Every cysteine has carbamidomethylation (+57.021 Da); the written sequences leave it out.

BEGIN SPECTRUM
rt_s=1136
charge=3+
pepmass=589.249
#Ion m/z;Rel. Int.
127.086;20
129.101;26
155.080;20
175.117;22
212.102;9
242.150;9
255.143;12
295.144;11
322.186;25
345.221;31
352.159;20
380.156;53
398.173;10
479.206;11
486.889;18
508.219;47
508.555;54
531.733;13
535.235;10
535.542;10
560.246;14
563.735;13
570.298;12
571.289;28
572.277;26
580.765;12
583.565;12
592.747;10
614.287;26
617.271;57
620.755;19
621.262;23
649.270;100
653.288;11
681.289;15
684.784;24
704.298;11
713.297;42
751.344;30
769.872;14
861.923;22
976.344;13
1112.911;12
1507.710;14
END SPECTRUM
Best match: EGGPGAGGGGGGGM[Oxidation]HYEFR
Certainty: almost certain, 99%
Calculated monoisotopic mass: 1764.7274 Da | Explained intensity: 58% | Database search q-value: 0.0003 | Protein match: DnaJ homolog subfamily B member 13 (dnj-13, Q20774) | Residues: 74-92 | Species: Caenorhabditis elegans | Precursor neutral mass: 1764.725 Da
Peak labels: [(649.270, "y13^2"), (617.271, "y13-CH4SO^2"), (380.156, "b5-H2O"), (508.219, "b7-H2O"), (713.297, "y15^2"), (751.344, "y5"), (614.287, "y4"), (322.186, "y2"), (684.784, "y14^2"), (621.262, "y12^2 iso1"), (175.117, "y1"), (155.080, "internal GP"), (127.086, "internal GP-CO"), (620.755, "y12^2"), (563.735, "y10^2"), (531.733, "y10-CH4SO^2"), (583.565, "prec-NH3^3"), (704.298, "y15-H2O^2"), (535.235, "y9^2"), (212.102, "internal GGP")]

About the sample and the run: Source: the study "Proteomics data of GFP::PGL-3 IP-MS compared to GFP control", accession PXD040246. Taxon: Caenorhabditis elegans. Sample details: material: embryos; treatment: heat stress (26 °C); extract: GFP-Trap immunoprecipitation. Digestion enzyme: trypsin. Instrument: Orbitrap Exploris 480 (fragmentation by HCD).